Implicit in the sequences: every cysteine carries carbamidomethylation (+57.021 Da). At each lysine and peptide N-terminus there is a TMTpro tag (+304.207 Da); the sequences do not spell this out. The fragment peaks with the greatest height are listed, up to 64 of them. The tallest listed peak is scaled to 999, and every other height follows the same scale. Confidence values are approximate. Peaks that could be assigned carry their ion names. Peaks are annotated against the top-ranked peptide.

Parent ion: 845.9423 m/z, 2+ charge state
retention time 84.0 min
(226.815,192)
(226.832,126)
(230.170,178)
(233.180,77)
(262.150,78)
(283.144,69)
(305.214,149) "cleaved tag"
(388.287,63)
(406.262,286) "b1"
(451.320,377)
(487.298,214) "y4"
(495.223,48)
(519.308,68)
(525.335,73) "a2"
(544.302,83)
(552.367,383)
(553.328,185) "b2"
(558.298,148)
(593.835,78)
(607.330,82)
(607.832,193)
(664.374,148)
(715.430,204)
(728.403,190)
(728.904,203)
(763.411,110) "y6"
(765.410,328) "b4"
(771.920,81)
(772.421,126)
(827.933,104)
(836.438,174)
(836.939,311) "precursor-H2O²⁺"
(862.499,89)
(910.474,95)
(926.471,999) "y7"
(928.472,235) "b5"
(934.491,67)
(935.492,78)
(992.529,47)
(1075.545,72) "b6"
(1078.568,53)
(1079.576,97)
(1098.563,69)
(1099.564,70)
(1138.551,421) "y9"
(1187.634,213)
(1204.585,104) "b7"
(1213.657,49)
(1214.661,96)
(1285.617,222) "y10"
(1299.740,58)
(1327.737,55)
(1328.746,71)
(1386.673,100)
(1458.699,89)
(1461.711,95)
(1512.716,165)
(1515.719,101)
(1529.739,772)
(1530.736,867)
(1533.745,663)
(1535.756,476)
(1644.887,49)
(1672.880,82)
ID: TFPDYFEQLAR
Estimated probability: 99%
Elemental formula: C73[13C]7H116N16[15N]2O22 | Monoisotopic mass: 1689.8687 Da | Mass error: +0.8 ppm | Cleavages seen: 6 of 10 | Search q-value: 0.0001 | Observed mass: 1689.870 Da | Residues whose order the peaks leave open: P3-D4, Q8-R11
Probable co-eluting peptide: VDREFYVLQSEFYTK [z=3] - y1 451.320, b2 519.308, y2 552.367, y3 715.430, y4 862.499, y6 1078.568, b7 1213.657

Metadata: Enzymatic digestion was performed using trypsin. These spectra were measured on Orbitrap Fusion Lumos.